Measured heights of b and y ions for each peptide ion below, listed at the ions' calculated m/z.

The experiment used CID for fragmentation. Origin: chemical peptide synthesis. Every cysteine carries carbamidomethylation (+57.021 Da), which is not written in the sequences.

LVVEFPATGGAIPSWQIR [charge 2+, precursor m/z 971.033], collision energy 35
416.262, 2 <y3>
441.271, 2 <b4>
588.339, 7 <b5>
602.341, 2 <y4>
677.367, 4 <y13++>
689.373, 1 <y5>
750.902, 9 <y14++>
756.429, 2 <b7>
786.426, 100 <y6>
815.423, 2 <y15++>
857.477, 6 <b8>
864.957, 4 <y16++>
899.510, 12 <y7>
914.498, 4 <b9>
1027.568, 7 <y9>
1042.557, 12 <b11>
1084.590, 15 <y10>
1155.641, 57 <b12>
1185.637, 6 <y11>
1256.675, 2 <y12>
1353.727, 49 <y13>
1500.796, 6 <y14>
1525.805, 2 <b15>
1766.948, 2 <b17>

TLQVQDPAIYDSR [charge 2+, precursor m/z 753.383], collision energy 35
215.139, 1 <b2>
262.151, 15 <y2>
343.198, 24 <b3>
377.178, 13 <y3>
442.266, 25 <b4>
540.241, 73 <y4>
570.325, 17 <b5>
646.318, 90 <y11++>
653.325, 11 <y5>
685.352, 37 <b6>
702.859, 4 <y12++>
724.362, 6 <y6>
821.415, 100 <y7>
853.441, 6 <b8>
936.442, 88 <y8>
966.525, 44 <b9>
1064.501, 86 <y9>
1129.589, 11 <b10>
1163.569, 57 <y10>
1244.616, 7 <b11>
1291.628, 7 <y11>
1331.648, 1 <b12>

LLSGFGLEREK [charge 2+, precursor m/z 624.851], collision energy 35
227.175, 6 <b2>
276.155, 1 <y2>
314.207, 2 <b3>
366.206, 2 <y6++>
432.257, 12 <y3>
439.740, 3 <y7++>
468.251, 11 <y8++>
511.767, 100 <y9++>
518.297, 3 <b5>
551.798, 2 <b10++>
561.299, 12 <y4>
568.309, 23 <y10++>
575.319, 3 <b6>
674.383, 6 <y5>
731.405, 34 <y6>
817.445, 3 <b8>
878.473, 10 <y7>
935.495, 15 <y8>
973.547, 4 <b9>
1022.527, 45 <y9>
1102.589, 7 <b10>

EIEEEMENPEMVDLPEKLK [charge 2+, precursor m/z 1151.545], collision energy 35
372.177, 5 <b3>
388.292, 10 <y3>
501.219, 6 <b4>
517.334, 3 <y4>
601.328, 5 <y10++>
614.387, 49 <y5>
630.262, 8 <b5>
649.855, 3 <y11++>
706.876, 3 <y12++>
727.471, 64 <y6>
761.302, 7 <b6>
771.398, 2 <y13++>
836.918, 5 <y14++>
842.498, 33 <y7>
890.345, 16 <b7>
901.439, 9 <y15++>
941.567, 22 <y8>
965.960, 13 <y16++>
1004.388, 15 <b8>
1021.950, 6 <b17++>
1030.482, 6 <y17++>
1072.607, 21 <y9>
1078.492, 12 <b18++>
1087.024, 18 <y18++>
1101.440, 2 <b9>
1201.650, 4 <y10>
1230.483, 3 <b10>
1298.702, 100 <y11>
1361.524, 6 <b11>
1412.745, 42 <y12>
1460.592, 9 <b12>
1541.788, 16 <y13>
1575.619, 8 <b13>
1672.828, 12 <y14>
1688.703, 10 <b14>
1801.871, 3 <y15>

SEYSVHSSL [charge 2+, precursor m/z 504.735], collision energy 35
217.082, 39 <b2>
219.134, 4 <y2>
306.166, 2 <y3>
380.145, 15 <b3>
395.672, 3 <b7++>
396.698, 32 <y7++>
439.188, 46 <b8++>
443.225, 72 <y4>
461.219, 12 <y8++>
467.177, 8 <b4>
542.293, 13 <y5>
566.246, 23 <b5>
629.325, 32 <y6>
703.305, 6 <b6>
790.337, 4 <b7>
792.389, 100 <y7>
877.369, 13 <b8>

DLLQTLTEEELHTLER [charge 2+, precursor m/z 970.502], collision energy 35
304.162, 4 <y2>
342.202, 4 <b3>
417.246, 10 <y3>
470.261, 6 <b4>
518.293, 37 <y4>
571.309, 8 <b5>
628.810, 4 <y10++>
655.352, 55 <y5>
684.393, 10 <b6>
685.352, 10 <y11++>
711.859, 6 <b12++>
735.875, 10 <y12++>
768.436, 39 <y6>
785.440, 12 <b7>
799.905, 20 <y13++>
818.925, 4 <b14++>
856.447, 27 <y14++>
883.446, 6 <b15++>
897.479, 51 <y7>
912.989, 20 <y15++>
914.483, 16 <b8>
1026.521, 47 <y8>
1043.526, 6 <b9>
1155.564, 49 <y9>
1172.568, 12 <b10>
1256.612, 100 <y10>
1285.652, 10 <b11>
1369.696, 35 <y11>
1422.711, 22 <b12>
1470.743, 37 <y12>
1523.759, 12 <b13>
1598.802, 10 <y13>
1636.843, 4 <b14>
1765.885, 14 <b15>

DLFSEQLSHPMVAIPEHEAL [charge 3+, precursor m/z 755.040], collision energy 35
229.118, 5 <b2>
348.172, 5 <y6++>
376.187, 8 <b3>
404.714, 2 <y7++>
440.232, 1 <y8++>
463.219, 4 <b4>
469.241, 2 <y4>
489.766, 2 <y9++>
529.251, 2 <b9++>
555.287, 2 <y10++>
592.261, 4 <b5>
598.283, 2 <y5>
603.813, 12 <y11++>
643.298, 7 <b11++>
672.342, 93 <y12++>
692.832, 24 <b12++>
695.336, 79 <y6>
715.858, 44 <y13++>
720.320, 9 <b6>
728.350, 49 <b13++>
772.401, 15 <y14++>
784.893, 35 <b14++>
808.420, 10 <y7>
833.404, 15 <b7>
836.430, 21 <y15++>
879.457, 15 <y8>
900.951, 21 <y16++>
920.436, 28 <b8>
944.467, 100 <y17++>
966.470, 2 <b17++>
978.525, 5 <y9>
1018.001, 94 <y18++>
1030.991, 3 <b18++>
1057.495, 11 <b9>
1066.510, 28 <b19++>
1109.566, 2 <y10>
1206.619, 2 <y11>
1285.588, 1 <b11>
1455.694, 4 <b13>
1568.778, 2 <b14>

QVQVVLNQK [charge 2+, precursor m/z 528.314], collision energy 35
228.134, 12 <b2>
275.171, 5 <y2>
356.193, 8 <b3>
389.214, 73 <y3>
414.751, 12 <y7++>
455.261, 9 <b4>
464.285, 3 <y8++>
502.298, 100 <y4>
554.330, 7 <b5>
601.367, 94 <y5>
667.414, 14 <b6>
700.435, 33 <y6>
781.457, 2 <b7>
828.494, 42 <y7>
909.515, 3 <b8>
927.562, 2 <y8>